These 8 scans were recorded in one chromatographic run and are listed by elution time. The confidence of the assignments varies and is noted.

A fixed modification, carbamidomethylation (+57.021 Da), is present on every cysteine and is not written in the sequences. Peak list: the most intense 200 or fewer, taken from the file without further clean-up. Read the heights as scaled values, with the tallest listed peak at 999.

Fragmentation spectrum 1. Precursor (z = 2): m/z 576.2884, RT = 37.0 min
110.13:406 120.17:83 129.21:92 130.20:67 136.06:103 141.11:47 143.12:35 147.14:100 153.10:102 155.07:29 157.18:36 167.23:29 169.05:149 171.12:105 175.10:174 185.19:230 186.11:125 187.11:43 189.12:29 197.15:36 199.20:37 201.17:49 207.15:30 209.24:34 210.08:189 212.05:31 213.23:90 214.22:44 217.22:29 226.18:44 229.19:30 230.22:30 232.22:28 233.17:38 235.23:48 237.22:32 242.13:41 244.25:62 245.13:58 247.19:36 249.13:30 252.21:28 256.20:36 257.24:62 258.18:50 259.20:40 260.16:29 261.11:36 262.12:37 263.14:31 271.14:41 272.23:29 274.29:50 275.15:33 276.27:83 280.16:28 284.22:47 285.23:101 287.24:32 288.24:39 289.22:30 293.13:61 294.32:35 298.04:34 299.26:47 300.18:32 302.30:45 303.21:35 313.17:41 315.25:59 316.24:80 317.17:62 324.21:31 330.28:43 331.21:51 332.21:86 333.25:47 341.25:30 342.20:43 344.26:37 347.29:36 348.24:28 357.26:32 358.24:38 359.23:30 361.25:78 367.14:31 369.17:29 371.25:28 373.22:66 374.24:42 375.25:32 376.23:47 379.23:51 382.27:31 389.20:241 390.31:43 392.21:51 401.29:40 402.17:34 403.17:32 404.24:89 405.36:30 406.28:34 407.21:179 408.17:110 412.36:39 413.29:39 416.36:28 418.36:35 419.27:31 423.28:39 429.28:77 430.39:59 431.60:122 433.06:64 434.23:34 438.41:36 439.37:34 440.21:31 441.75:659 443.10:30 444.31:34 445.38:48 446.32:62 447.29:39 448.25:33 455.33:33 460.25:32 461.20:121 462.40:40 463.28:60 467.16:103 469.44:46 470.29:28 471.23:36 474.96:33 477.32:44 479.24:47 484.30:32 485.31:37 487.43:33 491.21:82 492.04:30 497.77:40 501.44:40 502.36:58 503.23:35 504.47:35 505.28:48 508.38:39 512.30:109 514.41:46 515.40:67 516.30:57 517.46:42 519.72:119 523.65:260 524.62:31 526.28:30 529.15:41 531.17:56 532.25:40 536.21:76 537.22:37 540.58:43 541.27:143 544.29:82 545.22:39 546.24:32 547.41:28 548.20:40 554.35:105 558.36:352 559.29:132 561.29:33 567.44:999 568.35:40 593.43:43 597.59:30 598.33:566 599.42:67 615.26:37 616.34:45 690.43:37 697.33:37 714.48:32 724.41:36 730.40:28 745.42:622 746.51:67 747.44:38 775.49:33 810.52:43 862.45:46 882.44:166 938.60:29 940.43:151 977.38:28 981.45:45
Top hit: [Acetyl]-AGVHFGHQTR
Confidence: likely, 65%
Alternative assignments: other (unlikely, 35%)
Peak assignments:
  175.10 y(1)
  276.27 y(2)
  404.24 y(3)
  541.27 y(4)
  598.33 y(5)
  745.42 y(6)
  882.44 y(7)
  441.75 y(7)++
  491.21 y(8)++
  519.72 y(9)++
  171.12 b(2)
  407.21 b(4)
  554.35 b(5)
  153.10 b(2)-H2O
  389.20 b(4)-H2O
  730.40 b(7)-H2O
  143.12 a(2)
  242.13 a(3)
  379.23 a(4)
  567.44 prec-H2O++
  110.13 immonium H
  120.17 immonium F
  390.31 b(4)-H2O iso1
  405.36 y(3) iso1
  599.42 y(5) iso1
  746.51 y(6) iso1

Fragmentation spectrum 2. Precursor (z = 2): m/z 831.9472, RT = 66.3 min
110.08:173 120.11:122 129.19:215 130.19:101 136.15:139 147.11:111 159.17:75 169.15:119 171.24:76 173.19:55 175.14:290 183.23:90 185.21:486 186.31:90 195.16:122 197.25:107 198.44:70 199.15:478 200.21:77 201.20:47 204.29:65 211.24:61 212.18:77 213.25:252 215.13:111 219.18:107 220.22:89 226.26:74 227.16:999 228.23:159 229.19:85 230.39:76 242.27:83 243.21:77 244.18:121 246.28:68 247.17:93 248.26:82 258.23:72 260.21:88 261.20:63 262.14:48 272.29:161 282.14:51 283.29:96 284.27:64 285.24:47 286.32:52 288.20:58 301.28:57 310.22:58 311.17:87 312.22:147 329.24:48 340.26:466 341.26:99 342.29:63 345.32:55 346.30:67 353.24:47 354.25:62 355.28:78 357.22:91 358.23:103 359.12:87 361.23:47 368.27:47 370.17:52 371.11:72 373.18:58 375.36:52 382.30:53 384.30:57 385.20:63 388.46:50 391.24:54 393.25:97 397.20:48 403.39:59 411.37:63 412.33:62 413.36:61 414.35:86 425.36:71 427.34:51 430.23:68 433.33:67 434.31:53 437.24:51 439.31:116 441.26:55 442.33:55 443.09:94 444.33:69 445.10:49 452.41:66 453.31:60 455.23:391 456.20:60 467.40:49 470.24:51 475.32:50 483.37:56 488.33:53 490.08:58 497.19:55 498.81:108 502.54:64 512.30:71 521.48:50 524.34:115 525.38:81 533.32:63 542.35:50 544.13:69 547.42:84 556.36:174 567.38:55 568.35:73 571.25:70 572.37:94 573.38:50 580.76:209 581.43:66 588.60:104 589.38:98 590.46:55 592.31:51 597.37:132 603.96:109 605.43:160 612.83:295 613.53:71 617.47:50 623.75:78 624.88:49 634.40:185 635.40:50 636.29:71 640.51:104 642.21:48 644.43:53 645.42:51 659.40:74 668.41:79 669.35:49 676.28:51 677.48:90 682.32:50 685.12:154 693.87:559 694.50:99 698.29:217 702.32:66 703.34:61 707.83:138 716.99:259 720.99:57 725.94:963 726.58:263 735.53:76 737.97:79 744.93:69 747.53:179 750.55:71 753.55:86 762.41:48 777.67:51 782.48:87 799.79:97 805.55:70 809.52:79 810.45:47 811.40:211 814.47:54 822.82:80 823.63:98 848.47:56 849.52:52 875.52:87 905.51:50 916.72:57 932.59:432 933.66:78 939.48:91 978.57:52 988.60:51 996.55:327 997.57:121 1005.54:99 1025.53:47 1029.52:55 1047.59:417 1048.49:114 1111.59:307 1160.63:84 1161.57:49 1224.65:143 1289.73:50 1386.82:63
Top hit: VLPELN[Deamidated]GKLTGM[Oxidation]AFR
Confidence: confident, 98%
Calculated mass: 1661.8811 Da
Share of listed intensity explained: 23%
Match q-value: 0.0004
Stretches of unproven order: G11-M12, A13-F14
Peak assignments:
  175.14 y(1)
  393.25 y(3)
  597.37 y(5)
  698.29 y(6)
  811.40 y(7)
  939.48 y(8)
  996.55 y(9)
  498.81 y(9)++
  1111.59 y(10)
  556.36 y(10)++
  1224.65 y(11)
  612.83 y(11)++
  677.48 y(12)++
  725.94 y(13)++
  782.48 y(14)++
  213.25 b(2)
  310.22 b(3)
  439.31 b(4)
  978.57 y(9)-H2O
  195.16 b(2)-H2O
  185.21 a(2)
  282.14 a(3)
  411.37 a(4)
  524.34 a(5)
  120.11 immonium F
  997.57 y(9) iso1

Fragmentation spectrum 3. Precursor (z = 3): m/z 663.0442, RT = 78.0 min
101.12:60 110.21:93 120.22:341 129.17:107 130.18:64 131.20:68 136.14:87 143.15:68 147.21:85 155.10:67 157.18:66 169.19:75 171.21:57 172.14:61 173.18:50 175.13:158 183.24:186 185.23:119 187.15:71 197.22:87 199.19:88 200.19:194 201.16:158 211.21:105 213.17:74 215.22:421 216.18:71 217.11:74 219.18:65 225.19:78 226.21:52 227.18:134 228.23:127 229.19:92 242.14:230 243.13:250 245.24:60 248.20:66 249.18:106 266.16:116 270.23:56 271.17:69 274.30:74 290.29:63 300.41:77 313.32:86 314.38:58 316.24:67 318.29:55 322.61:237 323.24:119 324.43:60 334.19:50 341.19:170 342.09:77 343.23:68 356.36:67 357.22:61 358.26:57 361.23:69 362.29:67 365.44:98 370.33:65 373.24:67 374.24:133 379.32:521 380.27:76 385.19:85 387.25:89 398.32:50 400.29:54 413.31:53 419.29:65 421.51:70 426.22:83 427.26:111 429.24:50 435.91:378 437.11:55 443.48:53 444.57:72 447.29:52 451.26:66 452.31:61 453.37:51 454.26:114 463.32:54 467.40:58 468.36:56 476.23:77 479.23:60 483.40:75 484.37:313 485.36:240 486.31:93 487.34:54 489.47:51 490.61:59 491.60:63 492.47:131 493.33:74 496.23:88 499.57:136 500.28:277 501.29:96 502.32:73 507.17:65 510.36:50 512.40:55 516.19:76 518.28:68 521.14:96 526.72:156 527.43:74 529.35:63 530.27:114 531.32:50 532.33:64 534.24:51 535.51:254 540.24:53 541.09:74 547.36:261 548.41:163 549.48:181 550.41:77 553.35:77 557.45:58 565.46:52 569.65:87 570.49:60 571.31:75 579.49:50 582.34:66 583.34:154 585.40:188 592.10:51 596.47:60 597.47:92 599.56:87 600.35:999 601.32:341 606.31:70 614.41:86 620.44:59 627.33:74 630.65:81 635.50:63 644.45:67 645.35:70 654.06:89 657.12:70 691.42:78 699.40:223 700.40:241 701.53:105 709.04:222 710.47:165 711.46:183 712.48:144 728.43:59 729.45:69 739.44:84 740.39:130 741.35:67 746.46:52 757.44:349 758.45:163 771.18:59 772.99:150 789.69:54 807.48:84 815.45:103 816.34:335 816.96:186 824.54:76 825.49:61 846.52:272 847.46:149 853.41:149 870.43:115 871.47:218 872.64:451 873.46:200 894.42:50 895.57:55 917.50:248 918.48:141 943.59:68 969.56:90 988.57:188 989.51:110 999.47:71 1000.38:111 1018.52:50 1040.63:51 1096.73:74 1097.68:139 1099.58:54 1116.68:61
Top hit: QHIPAPILQAAFVPENLK at M+1
Confidence: confident, 99%
Calculated mass: 1985.1098 Da
Share of listed intensity explained: 28%
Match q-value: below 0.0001
Stretches of unproven order: Q1-H2, I3-P4, P6-I7, P14-E15, N16-L17
Peak assignments:
  147.21 y(1)
  374.24 y(3)
  600.35 y(5)
  699.40 y(6)
  846.52 y(7)
  917.50 y(8)
  988.57 y(9)
  1116.68 y(10)
  266.16 b(2)
  476.23 b(4)
  547.36 b(5)
  757.44 b(7)
  435.91 b(8)++
  535.51 b(10)++
  582.34 y(5)-H2O
  583.34 y(5)-NH3
  361.23 b(3)-H2O
  529.35 b(5)-H2O
  530.27 b(5)-NH3
  739.44 b(7)-H2O
  740.39 b(7)-NH3
  101.12 a(1)
  379.32 b(3) or b(7)++
  110.21 immonium H
  120.22 immonium F
  531.32 b(5)-NH3 iso1
  601.32 y(5) iso1
  741.35 b(7)-NH3 iso1
  758.45 b(7) iso1
  847.46 y(7) iso1
  918.48 y(8) iso1
  989.51 y(9) iso1

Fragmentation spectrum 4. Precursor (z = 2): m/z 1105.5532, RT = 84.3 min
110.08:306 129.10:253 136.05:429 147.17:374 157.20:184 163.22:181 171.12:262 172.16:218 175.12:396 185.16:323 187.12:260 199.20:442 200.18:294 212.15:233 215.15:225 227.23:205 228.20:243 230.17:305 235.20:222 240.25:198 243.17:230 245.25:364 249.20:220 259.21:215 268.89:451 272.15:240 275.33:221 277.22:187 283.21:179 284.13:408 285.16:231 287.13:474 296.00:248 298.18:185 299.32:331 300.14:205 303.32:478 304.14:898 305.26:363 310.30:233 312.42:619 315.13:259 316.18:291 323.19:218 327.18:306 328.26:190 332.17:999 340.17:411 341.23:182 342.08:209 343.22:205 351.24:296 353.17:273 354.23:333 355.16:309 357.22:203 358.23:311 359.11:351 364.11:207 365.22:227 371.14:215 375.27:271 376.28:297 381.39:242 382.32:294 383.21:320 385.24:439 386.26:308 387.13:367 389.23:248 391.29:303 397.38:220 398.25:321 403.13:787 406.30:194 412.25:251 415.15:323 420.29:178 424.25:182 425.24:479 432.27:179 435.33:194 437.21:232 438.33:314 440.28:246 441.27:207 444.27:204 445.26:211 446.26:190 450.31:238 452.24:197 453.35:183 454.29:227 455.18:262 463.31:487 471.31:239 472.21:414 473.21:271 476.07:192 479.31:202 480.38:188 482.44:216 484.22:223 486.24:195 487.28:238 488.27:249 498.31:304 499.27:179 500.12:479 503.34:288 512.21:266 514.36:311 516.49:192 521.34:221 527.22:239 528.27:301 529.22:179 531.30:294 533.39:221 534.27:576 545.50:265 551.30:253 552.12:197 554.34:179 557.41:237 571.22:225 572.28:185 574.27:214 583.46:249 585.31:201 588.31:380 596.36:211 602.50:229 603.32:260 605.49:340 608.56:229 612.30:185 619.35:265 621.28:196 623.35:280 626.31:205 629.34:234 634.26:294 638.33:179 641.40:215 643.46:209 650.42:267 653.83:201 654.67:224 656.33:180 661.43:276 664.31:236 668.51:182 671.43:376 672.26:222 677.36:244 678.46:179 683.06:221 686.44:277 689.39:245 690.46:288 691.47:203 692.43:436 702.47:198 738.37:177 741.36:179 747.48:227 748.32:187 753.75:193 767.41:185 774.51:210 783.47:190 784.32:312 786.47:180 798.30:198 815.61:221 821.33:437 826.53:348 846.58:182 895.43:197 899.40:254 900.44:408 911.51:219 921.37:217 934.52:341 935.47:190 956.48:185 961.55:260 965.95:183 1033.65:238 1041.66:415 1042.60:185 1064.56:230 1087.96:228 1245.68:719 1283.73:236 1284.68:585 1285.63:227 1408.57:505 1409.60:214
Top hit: W[Dioxidation]LAQGTIYPDVIESAASATGK
Confidence: probable, 85%
Alternative assignments: other (unlikely, 15%)
Calculated mass: 2209.0903 Da
Share of listed intensity explained: 20%
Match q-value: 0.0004
Stretches of unproven order: W1-L2, P9-D10, A18-G20
Peak assignments:
  147.17 y(1)
  376.28 y(4)
  463.31 y(5)
  534.27 y(6)
  605.49 y(7)
  692.43 y(8)
  821.33 y(9)
  934.52 y(10)
  1033.65 y(11)
  1245.68 y(13)
  1408.57 y(14)
  332.17 b(2)
  403.13 b(3)
  531.30 b(4)
  588.31 b(5)
  689.39 b(6)
  129.10 y(1)-H2O
  385.24 b(3)-H2O
  571.22 b(5)-NH3
  784.32 b(7)-H2O
  304.14 a(2)
  375.27 a(3)
  503.34 a(4)
  774.51 a(7)
  136.05 immonium Y
  935.47 y(10) iso1
  1409.60 y(14) iso1

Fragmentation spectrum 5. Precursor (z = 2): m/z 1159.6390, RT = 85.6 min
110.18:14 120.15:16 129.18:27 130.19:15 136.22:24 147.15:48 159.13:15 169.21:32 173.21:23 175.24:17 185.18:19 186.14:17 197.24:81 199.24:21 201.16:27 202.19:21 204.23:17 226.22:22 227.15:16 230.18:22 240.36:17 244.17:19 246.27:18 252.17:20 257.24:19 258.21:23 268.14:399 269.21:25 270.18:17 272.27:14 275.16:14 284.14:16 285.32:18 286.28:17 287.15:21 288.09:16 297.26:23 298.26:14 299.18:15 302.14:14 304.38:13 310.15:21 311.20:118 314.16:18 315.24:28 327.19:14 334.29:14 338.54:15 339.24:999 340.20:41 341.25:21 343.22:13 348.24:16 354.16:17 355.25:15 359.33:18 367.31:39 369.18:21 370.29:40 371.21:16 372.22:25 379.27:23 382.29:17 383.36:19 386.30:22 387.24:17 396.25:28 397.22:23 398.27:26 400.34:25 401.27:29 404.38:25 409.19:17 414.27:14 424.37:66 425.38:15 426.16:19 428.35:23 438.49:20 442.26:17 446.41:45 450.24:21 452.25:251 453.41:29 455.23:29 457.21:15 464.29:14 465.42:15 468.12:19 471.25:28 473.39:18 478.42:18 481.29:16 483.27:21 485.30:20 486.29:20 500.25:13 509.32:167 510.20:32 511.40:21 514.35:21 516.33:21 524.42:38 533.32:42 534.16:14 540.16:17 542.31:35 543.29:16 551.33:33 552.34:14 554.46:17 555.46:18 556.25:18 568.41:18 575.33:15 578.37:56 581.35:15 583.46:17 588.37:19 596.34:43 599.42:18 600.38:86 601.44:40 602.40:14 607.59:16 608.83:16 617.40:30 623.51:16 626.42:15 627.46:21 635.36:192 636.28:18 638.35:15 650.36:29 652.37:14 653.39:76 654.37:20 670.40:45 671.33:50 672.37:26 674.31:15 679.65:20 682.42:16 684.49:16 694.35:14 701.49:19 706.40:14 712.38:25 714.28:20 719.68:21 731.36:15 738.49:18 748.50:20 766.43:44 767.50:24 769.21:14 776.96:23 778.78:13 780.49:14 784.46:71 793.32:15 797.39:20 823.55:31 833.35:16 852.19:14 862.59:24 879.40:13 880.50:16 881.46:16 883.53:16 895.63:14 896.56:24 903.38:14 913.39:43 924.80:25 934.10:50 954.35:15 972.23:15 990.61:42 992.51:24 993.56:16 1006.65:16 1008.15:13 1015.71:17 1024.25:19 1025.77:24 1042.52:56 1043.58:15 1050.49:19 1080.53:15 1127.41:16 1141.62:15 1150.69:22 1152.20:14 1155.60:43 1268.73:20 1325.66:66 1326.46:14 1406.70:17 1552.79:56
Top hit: [Delta:H(2)C(2)]-IGAAIGSGIGGLGLIEENHSSLVK
Confidence: probable, 90%
Calculated mass: 2317.2642 Da
Share of listed intensity explained: 48%
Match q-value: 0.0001
Stretches of unproven order: I1-G2, G8-I9, G11-L12, S21-V23
Peak assignments:
  147.15 y(1)
  446.41 y(4)
  533.32 y(5)
  670.40 y(6)
  784.46 y(7)
  913.39 y(8)
  1042.52 y(9)
  1155.60 y(10)
  1268.73 y(11)
  1325.66 y(12)
  1552.79 y(15)
  776.96 y(15)++
  197.24 b(2)
  268.14 b(3)
  339.24 b(4)
  452.25 b(5)
  509.32 b(6)
  596.34 b(7)
  823.55 b(10)
  129.18 y(1)-H2O
  428.35 y(4)-H2O
  516.33 y(5)-NH3
  578.37 b(7)-H2O
  635.36 b(8)-H2O
  169.21 a(2)
  311.20 a(4)
  424.37 a(5)
  453.41 b(5) iso1
  510.20 b(6) iso1
  534.16 y(5) iso1
  636.28 b(8)-H2O iso1
  1043.58 y(9) iso1
  1326.46 y(12) iso1

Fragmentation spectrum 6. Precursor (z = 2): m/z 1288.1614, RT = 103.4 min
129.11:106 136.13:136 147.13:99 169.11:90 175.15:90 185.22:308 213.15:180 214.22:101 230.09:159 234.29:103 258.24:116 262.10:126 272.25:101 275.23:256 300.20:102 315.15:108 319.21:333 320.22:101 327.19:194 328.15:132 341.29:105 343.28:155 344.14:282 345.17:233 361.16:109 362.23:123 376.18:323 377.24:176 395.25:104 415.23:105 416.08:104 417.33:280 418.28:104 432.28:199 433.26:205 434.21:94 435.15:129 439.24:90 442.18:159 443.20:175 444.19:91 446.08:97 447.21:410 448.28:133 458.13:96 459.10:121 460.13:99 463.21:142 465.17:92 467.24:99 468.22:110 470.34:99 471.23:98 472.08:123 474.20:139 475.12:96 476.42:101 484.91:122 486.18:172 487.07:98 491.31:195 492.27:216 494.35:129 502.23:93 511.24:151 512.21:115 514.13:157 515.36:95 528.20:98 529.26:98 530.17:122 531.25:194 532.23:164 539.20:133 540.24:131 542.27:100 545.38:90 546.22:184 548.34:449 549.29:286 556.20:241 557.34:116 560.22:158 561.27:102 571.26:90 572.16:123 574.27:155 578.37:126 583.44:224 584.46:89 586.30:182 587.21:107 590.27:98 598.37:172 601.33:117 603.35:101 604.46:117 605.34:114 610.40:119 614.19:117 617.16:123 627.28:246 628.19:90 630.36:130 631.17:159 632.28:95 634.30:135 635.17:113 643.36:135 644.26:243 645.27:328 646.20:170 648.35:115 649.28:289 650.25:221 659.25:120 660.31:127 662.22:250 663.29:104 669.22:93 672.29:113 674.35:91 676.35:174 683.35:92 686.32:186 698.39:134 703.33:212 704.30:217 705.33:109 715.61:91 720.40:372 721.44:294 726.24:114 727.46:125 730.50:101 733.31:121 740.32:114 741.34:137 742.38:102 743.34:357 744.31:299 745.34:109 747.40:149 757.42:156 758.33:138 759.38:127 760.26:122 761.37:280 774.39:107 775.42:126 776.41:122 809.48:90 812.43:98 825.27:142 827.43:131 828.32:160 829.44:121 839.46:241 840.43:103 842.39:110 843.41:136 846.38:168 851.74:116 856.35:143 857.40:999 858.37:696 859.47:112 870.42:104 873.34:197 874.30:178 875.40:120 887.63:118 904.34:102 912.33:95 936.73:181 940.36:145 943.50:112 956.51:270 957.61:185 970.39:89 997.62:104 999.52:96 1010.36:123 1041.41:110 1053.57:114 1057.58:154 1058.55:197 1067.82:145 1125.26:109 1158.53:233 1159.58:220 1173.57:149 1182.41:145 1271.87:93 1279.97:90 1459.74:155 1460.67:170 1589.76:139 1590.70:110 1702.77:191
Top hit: VINDN[Deamidated]FGIIEGLMTTVHATTATQK
Confidence: possible, 50%
Alternative assignments: VIN[Deamidated]DNFGIIEGLMTTVHATTATQK (unlikely, 35%); VINDNFGIIEGLMTTVHATTATQK at M+1 (unlikely, 5%)
Peak assignments for the leading candidate:
  147.13 y(1)
  275.23 y(2)
  376.18 y(3)
  447.21 y(4)
  548.34 y(5)
  649.28 y(6)
  720.40 y(7)
  857.40 y(8)
  956.51 y(9)
  1057.58 y(10)
  1158.53 y(11)
  645.27 y(12)++
  1459.74 y(14)
  213.15 b(2)
  327.19 b(3)
  442.18 b(4)
  704.30 b(6)
  761.37 b(7)
  1173.57 b(11)
  129.11 y(1)-H2O
  531.25 y(5)-NH3
  703.33 y(7)-NH3
  839.46 y(8)-H2O
  539.20 b(5)-H2O
  686.32 b(6)-H2O
  743.34 b(7)-H2O
  856.35 b(8)-H2O
  970.39 b(9)-NH3
  185.22 a(2)
  529.26 a(5)
  676.35 a(6)
  733.31 a(7)
  846.38 a(8)
  448.28 y(4) iso1
  705.33 b(6) iso1
  858.37 y(8) iso1
  957.61 y(9) iso1
  1460.67 y(14) iso1

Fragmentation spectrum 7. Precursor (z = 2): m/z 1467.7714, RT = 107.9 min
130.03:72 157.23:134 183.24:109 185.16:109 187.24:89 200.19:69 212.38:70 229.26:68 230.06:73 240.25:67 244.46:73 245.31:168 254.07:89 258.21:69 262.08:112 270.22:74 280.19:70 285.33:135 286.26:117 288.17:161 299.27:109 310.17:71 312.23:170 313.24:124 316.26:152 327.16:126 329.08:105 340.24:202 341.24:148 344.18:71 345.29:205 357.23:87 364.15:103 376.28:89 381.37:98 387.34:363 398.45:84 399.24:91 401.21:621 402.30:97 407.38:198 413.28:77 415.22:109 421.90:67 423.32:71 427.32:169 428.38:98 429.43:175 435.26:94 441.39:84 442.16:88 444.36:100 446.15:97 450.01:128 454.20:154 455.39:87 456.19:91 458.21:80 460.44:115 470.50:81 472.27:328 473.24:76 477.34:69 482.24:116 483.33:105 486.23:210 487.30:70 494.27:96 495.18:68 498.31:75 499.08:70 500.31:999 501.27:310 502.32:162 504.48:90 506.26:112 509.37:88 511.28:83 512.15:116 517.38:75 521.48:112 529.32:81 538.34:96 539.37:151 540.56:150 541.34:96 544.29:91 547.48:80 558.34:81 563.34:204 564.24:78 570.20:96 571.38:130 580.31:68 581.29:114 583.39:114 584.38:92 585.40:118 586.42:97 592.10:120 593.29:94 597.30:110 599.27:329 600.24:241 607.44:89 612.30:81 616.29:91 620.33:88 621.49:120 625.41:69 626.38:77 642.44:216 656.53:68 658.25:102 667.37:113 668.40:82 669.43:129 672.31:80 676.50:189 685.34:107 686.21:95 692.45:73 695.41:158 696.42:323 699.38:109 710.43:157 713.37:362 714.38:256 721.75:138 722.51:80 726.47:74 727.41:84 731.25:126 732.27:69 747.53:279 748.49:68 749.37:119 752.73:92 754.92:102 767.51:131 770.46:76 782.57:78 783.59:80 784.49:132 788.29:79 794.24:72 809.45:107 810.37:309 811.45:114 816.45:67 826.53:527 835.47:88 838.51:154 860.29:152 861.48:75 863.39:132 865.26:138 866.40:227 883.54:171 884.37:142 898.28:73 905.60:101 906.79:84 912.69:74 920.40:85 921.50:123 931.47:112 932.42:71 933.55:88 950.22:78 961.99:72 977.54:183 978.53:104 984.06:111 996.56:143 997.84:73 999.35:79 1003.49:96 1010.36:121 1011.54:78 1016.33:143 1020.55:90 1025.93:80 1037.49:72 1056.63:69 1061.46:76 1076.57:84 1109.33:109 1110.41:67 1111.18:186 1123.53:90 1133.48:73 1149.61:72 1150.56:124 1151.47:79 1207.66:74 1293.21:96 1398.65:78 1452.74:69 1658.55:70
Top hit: AITDVVNIGIGGSDLGPFMVTEALRPYK at M+1
Confidence: confident, 98%
Calculated mass: 2932.5368 Da
Share of listed intensity explained: 28%
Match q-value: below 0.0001
Stretches of unproven order: A1-I2, T3-D4, S13-F18, T21-E22, Y27-K28
Peak assignments:
  310.17 y(2)
  407.38 y(3)
  563.34 y(4)
  676.50 y(5)
  747.53 y(6)
  977.54 y(8)
  1076.57 y(9)
  1207.66 y(10)
  912.69 y(16)++
  185.16 b(2)
  401.21 b(4)
  500.31 b(5)
  599.27 b(6)
  713.37 b(7)
  826.53 b(8)
  883.54 b(9)
  996.56 b(10)
  130.03 y(1)-NH3
  482.24 b(5)-H2O
  581.29 b(6)-H2O
  695.41 b(7)-H2O
  696.42 b(7)-NH3
  809.45 b(8)-NH3
  866.40 b(9)-NH3
  157.23 a(2)
  258.21 a(3)
  472.27 a(5)
  571.38 a(6)
  402.30 b(4) iso1
  501.27 b(5) iso1
  564.24 y(4) iso1
  748.49 y(6) iso1

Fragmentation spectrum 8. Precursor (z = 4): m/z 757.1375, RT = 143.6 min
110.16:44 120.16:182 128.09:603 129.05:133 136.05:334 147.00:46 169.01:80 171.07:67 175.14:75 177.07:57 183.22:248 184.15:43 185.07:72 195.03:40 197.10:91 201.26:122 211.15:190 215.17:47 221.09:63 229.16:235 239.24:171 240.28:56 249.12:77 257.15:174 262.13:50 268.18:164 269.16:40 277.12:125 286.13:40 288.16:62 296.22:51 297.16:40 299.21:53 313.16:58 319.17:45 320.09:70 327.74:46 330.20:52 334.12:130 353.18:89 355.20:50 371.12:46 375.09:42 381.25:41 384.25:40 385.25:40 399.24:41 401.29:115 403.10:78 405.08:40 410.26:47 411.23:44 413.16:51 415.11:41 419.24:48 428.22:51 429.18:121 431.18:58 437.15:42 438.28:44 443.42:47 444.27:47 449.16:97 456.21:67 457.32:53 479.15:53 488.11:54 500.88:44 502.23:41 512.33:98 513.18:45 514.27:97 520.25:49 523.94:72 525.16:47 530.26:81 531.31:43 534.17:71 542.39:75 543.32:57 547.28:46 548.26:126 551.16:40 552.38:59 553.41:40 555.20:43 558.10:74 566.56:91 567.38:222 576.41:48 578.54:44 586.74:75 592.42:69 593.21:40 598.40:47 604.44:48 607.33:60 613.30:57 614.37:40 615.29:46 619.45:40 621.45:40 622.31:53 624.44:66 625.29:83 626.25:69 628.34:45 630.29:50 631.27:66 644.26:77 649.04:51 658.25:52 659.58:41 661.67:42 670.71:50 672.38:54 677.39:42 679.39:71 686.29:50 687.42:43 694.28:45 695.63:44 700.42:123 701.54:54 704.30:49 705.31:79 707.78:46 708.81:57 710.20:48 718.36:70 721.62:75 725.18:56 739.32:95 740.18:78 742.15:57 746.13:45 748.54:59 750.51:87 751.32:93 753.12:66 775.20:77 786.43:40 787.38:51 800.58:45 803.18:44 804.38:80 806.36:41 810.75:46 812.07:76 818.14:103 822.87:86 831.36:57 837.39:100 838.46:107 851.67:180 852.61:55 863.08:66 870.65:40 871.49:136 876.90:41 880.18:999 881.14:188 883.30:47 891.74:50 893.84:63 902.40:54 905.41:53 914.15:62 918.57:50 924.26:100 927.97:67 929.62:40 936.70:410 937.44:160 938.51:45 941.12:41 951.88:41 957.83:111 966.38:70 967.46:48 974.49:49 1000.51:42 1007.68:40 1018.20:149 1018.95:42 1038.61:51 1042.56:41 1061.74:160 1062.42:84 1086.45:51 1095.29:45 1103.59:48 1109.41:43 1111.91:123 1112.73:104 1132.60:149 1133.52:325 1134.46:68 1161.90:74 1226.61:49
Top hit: [Acetyl]-LTNGFEVTSYIGGEGHNLQEHSVILIR
Confidence: likely, 80%
Alternative assignments: other (unlikely, 20%)
Peak assignments:
  175.14 y(1)
  401.29 y(3)
  201.26 y(3)++
  514.27 y(4)
  700.42 y(6)
  837.39 y(7)
  822.87 y(14)++
  851.67 y(15)++
  880.18 y(16)++
  936.70 y(17)++
  1018.20 y(18)++
  1061.74 y(19)++
  1111.91 y(20)++
  818.14 y(22)+++
  257.15 b(2)
  371.12 b(3)
  428.22 b(4)
  704.30 b(6)
  239.24 b(2)-H2O
  353.18 b(3)-H2O
  128.09 a(1)
  229.16 a(2)
  110.16 immonium H
  120.16 immonium F
  136.05 immonium Y
  701.54 y(6) iso1

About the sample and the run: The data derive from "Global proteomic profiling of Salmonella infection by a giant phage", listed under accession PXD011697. The biological source of the sample is Salmonella phage SPN3US. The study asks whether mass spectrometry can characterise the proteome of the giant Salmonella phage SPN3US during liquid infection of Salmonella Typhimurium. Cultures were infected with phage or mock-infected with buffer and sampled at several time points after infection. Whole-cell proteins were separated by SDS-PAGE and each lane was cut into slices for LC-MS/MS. Sample details: material: cells; medium: M9CA medium with glucose. Digested with trypsin. Which instrument? Orbitrap Fusion Lumos. Fragment tolerance: 0.5 m/z.